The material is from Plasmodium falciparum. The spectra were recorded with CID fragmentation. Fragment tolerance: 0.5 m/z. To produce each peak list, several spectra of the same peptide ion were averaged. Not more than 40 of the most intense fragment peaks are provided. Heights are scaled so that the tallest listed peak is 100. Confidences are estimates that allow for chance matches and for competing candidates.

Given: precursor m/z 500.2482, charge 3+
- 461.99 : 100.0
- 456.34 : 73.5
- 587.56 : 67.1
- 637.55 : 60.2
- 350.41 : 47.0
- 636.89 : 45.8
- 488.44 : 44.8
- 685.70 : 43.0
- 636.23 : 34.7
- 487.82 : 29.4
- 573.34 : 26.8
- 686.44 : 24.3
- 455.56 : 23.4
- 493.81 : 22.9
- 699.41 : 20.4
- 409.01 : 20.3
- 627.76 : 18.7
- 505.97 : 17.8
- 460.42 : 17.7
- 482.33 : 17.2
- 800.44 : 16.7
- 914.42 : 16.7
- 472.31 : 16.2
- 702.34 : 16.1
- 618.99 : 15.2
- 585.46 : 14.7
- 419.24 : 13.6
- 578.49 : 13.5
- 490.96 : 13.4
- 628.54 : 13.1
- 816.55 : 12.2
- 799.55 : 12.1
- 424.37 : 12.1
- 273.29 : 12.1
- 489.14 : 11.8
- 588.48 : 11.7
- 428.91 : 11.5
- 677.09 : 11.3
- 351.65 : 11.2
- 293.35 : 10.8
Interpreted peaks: 472.31 y4 | 585.46 y5 | 293.35 y5²⁺ | 699.41 y6 | 350.41 y6²⁺ | 636.23 y10²⁺ | 685.70 y11²⁺ | 800.44 b6 | 914.42 b7 | 587.56 y10-H3PO4²⁺ | 460.42 b4-H3PO4 | 573.34 b5-H3PO4 | 702.34 b6-H3PO4 | 816.55 b7-H3PO4 | 409.01 b7-H3PO4²⁺ | 677.09 b11²⁺ or y11-H2O²⁺
Peptide: KVYS[Phospho]IENISTHK (prob. 0.99)
Modified residues: phosphorylation on S4; Chemical formula: C63H104N17O23P; Residues whose order the peaks leave open: Y3-E6, S9-K12